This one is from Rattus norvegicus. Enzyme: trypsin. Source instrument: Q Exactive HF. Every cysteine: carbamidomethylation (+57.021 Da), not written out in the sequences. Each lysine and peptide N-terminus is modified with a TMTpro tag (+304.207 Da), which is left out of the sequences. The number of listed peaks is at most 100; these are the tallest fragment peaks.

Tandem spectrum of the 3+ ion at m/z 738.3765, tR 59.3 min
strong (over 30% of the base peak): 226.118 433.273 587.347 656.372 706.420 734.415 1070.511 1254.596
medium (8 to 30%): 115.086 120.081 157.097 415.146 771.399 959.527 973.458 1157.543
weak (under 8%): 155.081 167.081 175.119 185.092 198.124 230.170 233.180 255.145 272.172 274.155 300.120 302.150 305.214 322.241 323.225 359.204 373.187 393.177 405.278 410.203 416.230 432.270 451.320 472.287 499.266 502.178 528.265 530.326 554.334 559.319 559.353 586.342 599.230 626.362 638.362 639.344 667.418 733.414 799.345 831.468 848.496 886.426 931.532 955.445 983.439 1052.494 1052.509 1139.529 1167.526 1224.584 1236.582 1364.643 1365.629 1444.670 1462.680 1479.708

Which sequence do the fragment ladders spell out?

Precursor m/z 738.3765, charge 3+, neutral mass 2212.108 Da.

y series, read from the C-terminus, starting from water plus a proton (19.018):
y1 175.119: +156.101 = R
y2 272.172: +97.053 = P
y3 359.204: +87.032 = S
y4 472.287: +113.083 = L/I
y5 559.319: +87.032 = S
y6 656.372: +97.053 = P
y7 771.399: +115.027 = D
y8 886.426: +115.027 = D
y9 973.458: +87.032 = S
y10 1070.511: +97.053 = P
y11 1157.543: +87.032 = S
y12 1254.596: +97.053 = P
y14 1479.708: +225.112 = a gap that may be P + Q (this step gives no order)
Step from the final y ion to the whole peptide (MH+): 733.41 = a gap of unknown composition

b ions read from the N-terminal end; the starting point is a proton (1.007):
b1 433.273: +432.266 = Q with the terminal +304.21
b2 530.326: +97.053 = P
b3 587.347: +57.021 = G
b4 734.415: +147.068 = F
b5 831.468: +97.053 = P
b6 959.527: +128.059 = Q

We match the spectrum to QPGFPQPSPSDDPSLSPR, calculated mass 2212.109 Da. The masses do not tell L from I, so that choice is not read from the ladders.

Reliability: near certain
Peak labels: 120.08 (imm F) | 155.08 (PG internal) | 157.10 (PS-CO internal) | 167.08 (PS-H2O internal) | 175.12 (y1) | 185.09 (PS internal) | 198.12 (PQ-CO internal) | 226.12 (PQ internal) | 255.15 (y2-NH3) | 272.17 (y2) | 300.12 (PSD internal) | 302.15 (PGF internal) | 305.21 (tag ion) | 359.20 (y3) | 373.19 (FPQ internal) | 405.28 (a1) | 410.20 (PQPS internal) | 415.15 (PSDD internal) | 433.27 (b1) | 472.29 (y4) | 530.33 (b2) | 559.32 (y5) | 559.35 (a3) | 587.35 (b3) | 599.23 (PSPSDD internal) | 638.36 (y6-H2O) | 639.34 (y6-NH3) | 656.37 (y6) | 706.42 (a4) | 734.42 (b4) | 771.40 (y7) | 831.47 (b5) | 886.43 (y8) | 931.53 (a6) | 955.45 (y9-H2O) | 959.53 (b6) | 973.46 (y9) | 1052.49 (y10-H2O) | 1070.51 (y10) | 1139.53 (y11-H2O) | 1157.54 (y11) | 1236.58 (y12-H2O) | 1254.60 (y12) | 1364.64 (y13-H2O) | 1365.63 (y13-NH3) | 1462.68 (y14-NH3) | 1479.71 (y14)